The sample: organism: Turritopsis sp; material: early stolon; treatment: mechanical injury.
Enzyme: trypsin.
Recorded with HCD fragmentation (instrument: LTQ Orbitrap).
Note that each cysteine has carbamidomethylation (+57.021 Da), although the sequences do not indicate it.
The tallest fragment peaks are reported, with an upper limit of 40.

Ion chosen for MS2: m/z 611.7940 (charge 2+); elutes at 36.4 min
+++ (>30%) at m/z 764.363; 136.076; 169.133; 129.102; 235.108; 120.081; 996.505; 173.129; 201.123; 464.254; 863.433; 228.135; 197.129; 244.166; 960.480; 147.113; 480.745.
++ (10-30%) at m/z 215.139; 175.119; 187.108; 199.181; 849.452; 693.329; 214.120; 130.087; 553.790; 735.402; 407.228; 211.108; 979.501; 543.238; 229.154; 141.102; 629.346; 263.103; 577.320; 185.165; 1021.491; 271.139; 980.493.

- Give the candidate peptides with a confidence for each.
  DFPVAMQASEK
Conf.: 99%
Not ruled out: none

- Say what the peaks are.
  F immonium at 120.081, y1-18 at 129.102, y1-17 at 130.087, y1 at 147.113, a2 at 235.108, b2 at 263.103, y9^2+ at 480.745, y6 at 693.329, y7 at 764.363, y8 at 863.433, y9 at 960.480